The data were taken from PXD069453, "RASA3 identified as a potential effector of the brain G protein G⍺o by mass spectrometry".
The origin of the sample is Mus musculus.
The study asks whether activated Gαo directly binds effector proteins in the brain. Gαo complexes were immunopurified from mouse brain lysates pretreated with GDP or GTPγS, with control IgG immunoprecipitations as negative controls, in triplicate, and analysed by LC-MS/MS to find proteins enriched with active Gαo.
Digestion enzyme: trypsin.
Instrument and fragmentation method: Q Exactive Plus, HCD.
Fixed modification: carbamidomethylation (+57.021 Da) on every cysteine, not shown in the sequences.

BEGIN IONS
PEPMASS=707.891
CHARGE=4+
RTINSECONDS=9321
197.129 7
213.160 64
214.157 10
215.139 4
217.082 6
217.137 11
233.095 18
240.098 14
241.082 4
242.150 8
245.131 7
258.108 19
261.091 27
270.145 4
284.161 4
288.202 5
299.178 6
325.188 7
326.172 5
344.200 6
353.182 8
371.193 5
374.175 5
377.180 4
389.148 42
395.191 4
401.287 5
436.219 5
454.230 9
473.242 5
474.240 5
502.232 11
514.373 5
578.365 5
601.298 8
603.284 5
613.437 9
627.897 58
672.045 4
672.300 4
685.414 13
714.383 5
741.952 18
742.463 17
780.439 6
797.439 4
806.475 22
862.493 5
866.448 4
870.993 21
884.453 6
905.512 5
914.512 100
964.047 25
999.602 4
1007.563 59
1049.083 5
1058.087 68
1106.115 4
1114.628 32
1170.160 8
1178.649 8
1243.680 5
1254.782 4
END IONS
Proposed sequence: VLMEQLTSVSEELDVRKEEVLILR
Estimated probability: 0.99
Modified residues: none
Formula: C123H214N32O41S
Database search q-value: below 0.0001
Measured neutral mass: 2827.535 Da
Annotated peaks: y15(2+) = 914.512 | y18(2+) = 1058.087 | b2 = 213.160 | y17(2+) = 1007.563 | y10(2+) = 627.897 | int MEQ = 389.148 | y19(2+) = 1114.628 | int ME = 261.091 | y16(2+) = 964.047 | y13(2+) = 806.475 | y14(2+) = 870.993 | int EQ = 258.108 | y12(2+) = 741.952 | int ME-28 = 233.095 | int EQ-18 = 240.098 | y11(2+) = 685.414 | int LMEQ = 502.232 | int LM-28 = 217.137 | int QL-28 = 214.157 | y5 = 613.437 | y20(2+) = 1178.649 | b5 = 601.298 | int EQL-18 = 353.182 | int QL = 242.150 | int LT-18 = 197.129 | int LM = 245.131 | int SE = 217.082 | b8-18 = 884.453 | b3 = 344.200 | int EQL = 371.193 | y15-18(2+) = 905.512 | y18-18(2+) = 1049.083 | y4 = 514.373 | y9(2+) = 578.365 | y2 = 288.202 | int LME = 374.175 | b6 = 714.383 | y3 = 401.287 | b4 = 473.242 | y19-17(2+) = 1106.115 | int LT = 215.139 | y10 = 1254.782 | y17(3+) = 672.045